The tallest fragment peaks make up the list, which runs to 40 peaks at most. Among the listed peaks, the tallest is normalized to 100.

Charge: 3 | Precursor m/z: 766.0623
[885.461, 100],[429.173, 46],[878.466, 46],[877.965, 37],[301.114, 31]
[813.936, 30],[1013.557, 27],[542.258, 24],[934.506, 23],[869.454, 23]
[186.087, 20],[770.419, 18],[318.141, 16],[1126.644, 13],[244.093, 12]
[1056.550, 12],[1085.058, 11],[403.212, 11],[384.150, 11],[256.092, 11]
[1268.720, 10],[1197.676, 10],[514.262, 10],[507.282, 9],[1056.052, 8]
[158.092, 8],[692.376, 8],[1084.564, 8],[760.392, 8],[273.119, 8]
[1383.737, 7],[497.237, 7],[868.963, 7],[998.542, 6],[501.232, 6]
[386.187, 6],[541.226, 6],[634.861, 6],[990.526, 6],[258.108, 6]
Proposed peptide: [Carbamidomethyl]-AGDQIQSGVDAAIKPGNTLPMR (confidence 90%)
Mods: carbamidomethylation on the N-terminus; Molecular formula: C96H162N30O33S; Precursor mass error: +0.4 ppm; Explained intensity: 91%; Bond coverage: 14 of 21; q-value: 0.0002; Observed mass: 2295.165 Da; Order taken from the database: G8-V9, P15-L19, P20-R22
Identified fragments:
a2+: 158.092
b2+: 186.087
int(DQ): 244.093
int(DAA): 258.108
a3+: 273.119
b3+: 301.114
y3-NH3+: 386.187
y3+: 403.212
b4+: 429.173
y9++: 507.282
a5+: 514.262
b5+: 542.258
y12++: 634.861
y13++: 692.376
p-NH3+++: 760.392
y15++: 770.419
y16++: 813.936
y17-H2O++: 868.963
y17-NH3++: 869.454
y17++: 877.965
y17++ isotope: 878.466
y8+: 885.461
y18++: 934.506
y19++: 998.542
y9+: 1013.557
y20++: 1056.052
y20++ isotope: 1056.550
y21++: 1084.564
y21++ isotope: 1085.058
y10+: 1126.644
y11+: 1197.676
y12+: 1268.720
y13+: 1383.737

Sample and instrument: Conditions of this sample: method: data-dependent acquisition. Protease used: trypsin. Fragmentation type: HCD.